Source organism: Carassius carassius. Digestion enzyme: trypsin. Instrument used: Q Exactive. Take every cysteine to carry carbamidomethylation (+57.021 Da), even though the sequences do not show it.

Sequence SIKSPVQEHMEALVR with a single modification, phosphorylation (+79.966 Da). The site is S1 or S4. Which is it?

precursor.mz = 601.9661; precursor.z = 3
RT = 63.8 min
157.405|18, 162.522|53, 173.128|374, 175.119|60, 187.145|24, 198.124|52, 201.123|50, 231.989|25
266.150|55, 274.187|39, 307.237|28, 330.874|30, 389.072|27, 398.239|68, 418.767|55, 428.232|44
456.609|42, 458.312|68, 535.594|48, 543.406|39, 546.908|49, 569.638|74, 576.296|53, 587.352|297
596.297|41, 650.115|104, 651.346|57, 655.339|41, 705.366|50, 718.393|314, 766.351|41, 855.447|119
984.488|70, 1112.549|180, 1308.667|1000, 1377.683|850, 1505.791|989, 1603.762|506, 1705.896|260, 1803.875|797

The position is S4, as in SIKS(ph)PVQEHMEALVR. Placement on S4 fits b2 at 201.123 and y13 at 1603.762; placement on S1 does not.

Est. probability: 0.98
Interpreted peaks: 173.13 (a2), 175.12 (y1), 201.12 (b2), 274.19 (y2), 398.24 (b4-H3PO4), 428.23 (y7++), 458.31 (y4), 587.35 (y5), 596.30 (precursor-NH3+++), 718.39 (y6), 855.45 (y7), 984.49 (y8), 1112.55 (y9), 1308.67 (y11), 1377.68 (y12-H3PO4), 1505.79 (y13-H3PO4), 1603.76 (y13), 1803.88 (precursor)